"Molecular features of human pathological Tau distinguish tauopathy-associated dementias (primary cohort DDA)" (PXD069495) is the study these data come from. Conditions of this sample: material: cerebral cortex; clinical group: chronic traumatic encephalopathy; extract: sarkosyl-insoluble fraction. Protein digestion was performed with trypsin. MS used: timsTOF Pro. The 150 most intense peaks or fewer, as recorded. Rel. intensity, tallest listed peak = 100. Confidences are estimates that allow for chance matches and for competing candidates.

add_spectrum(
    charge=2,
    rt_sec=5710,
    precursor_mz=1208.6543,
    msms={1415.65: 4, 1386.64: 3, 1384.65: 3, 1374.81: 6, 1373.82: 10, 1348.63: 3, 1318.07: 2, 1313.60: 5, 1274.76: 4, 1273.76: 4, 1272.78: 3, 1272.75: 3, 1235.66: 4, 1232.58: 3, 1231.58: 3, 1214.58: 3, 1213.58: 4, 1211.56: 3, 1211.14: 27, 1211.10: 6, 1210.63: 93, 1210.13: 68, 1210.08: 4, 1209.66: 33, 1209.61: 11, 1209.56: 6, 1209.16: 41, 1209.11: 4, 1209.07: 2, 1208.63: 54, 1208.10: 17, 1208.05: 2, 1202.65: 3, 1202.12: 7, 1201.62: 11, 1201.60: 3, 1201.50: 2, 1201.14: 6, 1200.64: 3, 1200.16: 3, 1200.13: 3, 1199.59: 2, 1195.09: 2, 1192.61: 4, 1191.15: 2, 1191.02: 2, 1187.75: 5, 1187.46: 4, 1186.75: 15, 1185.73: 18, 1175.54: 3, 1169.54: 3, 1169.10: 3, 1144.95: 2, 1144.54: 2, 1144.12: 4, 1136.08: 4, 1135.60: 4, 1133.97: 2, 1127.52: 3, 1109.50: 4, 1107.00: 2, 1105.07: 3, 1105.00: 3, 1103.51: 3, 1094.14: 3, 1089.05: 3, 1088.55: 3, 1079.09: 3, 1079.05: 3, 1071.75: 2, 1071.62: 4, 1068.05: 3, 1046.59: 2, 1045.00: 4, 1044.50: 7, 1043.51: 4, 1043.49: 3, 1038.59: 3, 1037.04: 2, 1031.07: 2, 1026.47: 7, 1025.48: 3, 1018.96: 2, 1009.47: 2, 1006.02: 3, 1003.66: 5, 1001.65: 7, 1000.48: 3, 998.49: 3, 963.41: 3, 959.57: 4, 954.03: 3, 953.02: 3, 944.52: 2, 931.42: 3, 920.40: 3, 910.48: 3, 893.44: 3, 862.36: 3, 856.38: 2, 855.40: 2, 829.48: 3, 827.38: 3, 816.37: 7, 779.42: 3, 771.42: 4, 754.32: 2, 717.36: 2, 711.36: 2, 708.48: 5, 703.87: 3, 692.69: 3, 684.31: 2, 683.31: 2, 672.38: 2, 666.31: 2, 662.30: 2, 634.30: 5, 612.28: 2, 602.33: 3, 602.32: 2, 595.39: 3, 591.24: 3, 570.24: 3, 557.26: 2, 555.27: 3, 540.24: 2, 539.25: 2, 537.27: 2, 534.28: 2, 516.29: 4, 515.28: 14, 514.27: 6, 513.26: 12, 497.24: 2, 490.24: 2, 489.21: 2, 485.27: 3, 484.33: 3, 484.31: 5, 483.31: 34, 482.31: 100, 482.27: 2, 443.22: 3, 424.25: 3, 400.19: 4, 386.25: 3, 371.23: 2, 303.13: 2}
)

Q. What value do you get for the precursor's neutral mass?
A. In daltons, 2415.294, from (m/z − 1.00728) × 2.

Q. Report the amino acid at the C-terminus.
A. Arginine, symbol R.

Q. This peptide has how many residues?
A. Residues: 23.

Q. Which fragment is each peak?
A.
- 482.31: y4+
- 595.39: y5+
- 708.48: y6+
- 1001.65: y9+
- 1185.73: y11+
- 1272.78: y12+
- 1373.82: y13+
- 1094.14: y21++
- 400.19: b4+
- 513.26: b5+
- 816.37: b8+
- 1043.49: b10+
- 1144.54: b11+
- 1231.58: b12+
- 1415.65: b14+
- 684.31: b7-NH3+
- 1025.48: b10-H2O+
- 1026.47: b10-NH3+
- 1127.52: b11-NH3+
- 1213.58: b12-H2O+
- 485.27: a5+
- 1200.13: precursor-NH3++
- 483.31: y4+ isotope
- 1200.64: precursor-NH3++ isotope
- 1201.14: precursor-NH3++ 2nd isotope
- 1214.58: b12-H2O+ isotope
- 1232.58: b12+ isotope
- 1374.81: y13+ isotope

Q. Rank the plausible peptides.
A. {"DNLGISTDNLTSPSPPVLIPPLR": 0.99}

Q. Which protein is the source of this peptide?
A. Ral GTPase-activating protein subunit alpha-1 (RALGAPA1, Q6GYQ0), residues 1103 to 1125.

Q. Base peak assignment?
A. That's y4+ at m/z 482.31, in other words the last 4 residues (PPLR), charge 1+.

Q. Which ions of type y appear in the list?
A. y4, y5, y6, y9, y11, y12, y13 and y21.

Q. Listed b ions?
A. b4, b5, b8, b10, b11, b12 and b14.